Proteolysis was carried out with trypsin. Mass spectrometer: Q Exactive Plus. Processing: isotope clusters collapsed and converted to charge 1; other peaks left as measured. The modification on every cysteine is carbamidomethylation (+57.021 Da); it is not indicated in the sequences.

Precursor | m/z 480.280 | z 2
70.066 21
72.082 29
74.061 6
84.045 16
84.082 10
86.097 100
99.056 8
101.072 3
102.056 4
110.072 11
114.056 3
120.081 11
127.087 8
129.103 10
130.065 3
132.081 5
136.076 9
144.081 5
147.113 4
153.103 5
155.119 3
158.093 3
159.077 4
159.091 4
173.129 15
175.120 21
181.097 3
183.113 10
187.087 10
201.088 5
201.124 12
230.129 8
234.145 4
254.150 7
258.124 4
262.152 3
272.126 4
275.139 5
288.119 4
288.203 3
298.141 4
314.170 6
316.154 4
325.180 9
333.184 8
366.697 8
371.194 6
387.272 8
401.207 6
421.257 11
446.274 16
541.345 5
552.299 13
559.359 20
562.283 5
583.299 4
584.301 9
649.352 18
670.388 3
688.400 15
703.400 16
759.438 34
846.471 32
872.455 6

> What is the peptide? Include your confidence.
1. LSAELLASR (0.99)

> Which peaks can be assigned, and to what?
{"immonium L/I": 86.097, "y7": 759.438, "y8": 846.471, "y1": 175.120, "y5": 559.359, "immonium E-H2O": 84.045, "y4": 446.274, "a2": 173.129, "y6": 688.400, "b2": 201.124, "b2-H2O": 183.113, "b3-H2O": 254.150, "b4": 401.207, "int(AEL)": 314.170, "int(AE)": 201.088, "y5-H2O": 541.345, "int(SAE)": 288.119, "int(SA)": 159.077, "immonium E": 102.056, "y2": 262.152, "y1-NH3": 158.093, "y6-H2O": 670.388}